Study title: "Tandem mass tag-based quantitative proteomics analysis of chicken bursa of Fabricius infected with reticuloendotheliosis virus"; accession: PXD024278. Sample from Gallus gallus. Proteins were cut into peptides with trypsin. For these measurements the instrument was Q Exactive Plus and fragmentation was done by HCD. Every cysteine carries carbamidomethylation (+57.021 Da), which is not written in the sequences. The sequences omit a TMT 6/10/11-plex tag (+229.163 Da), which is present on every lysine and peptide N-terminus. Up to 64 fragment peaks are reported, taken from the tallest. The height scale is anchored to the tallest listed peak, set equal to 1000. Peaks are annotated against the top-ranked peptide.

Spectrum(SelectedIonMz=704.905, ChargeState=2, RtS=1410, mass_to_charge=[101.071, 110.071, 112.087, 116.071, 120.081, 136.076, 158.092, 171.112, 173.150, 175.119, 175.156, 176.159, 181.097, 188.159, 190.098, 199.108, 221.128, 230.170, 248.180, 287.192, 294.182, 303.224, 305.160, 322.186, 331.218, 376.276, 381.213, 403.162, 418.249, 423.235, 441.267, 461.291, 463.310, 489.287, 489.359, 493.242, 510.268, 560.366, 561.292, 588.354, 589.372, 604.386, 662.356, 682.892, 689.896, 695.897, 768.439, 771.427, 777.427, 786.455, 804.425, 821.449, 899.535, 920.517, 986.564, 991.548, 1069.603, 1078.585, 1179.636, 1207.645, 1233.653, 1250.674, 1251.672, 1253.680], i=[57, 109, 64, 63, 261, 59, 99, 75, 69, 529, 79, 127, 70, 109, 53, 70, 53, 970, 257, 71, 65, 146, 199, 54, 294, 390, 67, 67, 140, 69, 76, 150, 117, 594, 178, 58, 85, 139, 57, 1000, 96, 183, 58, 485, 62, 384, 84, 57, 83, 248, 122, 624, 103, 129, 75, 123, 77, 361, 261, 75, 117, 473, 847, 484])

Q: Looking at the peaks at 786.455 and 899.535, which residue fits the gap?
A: gap=113.080; residue=leucine or isoleucine (L/I); residue mass=113.084

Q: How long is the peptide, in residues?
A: Number of residues: 11.

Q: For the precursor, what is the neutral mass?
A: From (m/z − 1.00728) × 2 we get 1407.795 Da.

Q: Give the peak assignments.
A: imm. R-NH3 = 112.087, imm. F = 120.081, y1-NH3 = 158.092, internal AV = 171.112, y1 = 175.119, internal PT-H2O = 181.097, internal PT = 199.108, cleaved tag = 230.170, a1 = 303.224, y2-NH3 = 305.160, y2 = 322.186, b1 = 331.218, b2 = 418.249, y3 = 423.235, a3 = 461.291, b3 = 489.287, y4-NH3 = 493.242, y4 = 510.268, b4 = 588.354, precursor-H2O++ = 695.897, b6-H2O = 768.439, b6 = 786.455, y7-NH3 = 804.425, y7 = 821.449, b7 = 899.535, y8 = 920.517, b8 = 986.564, y9 = 991.548, b9-H2O = 1069.603, y10 = 1078.585

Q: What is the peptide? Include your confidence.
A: TSAVPTLSTFR - firm, 99%

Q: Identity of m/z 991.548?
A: The peak at m/z 991.548 is assigned to y9, which represents the last 9 residues (AVPTLSTFR), charge 1+.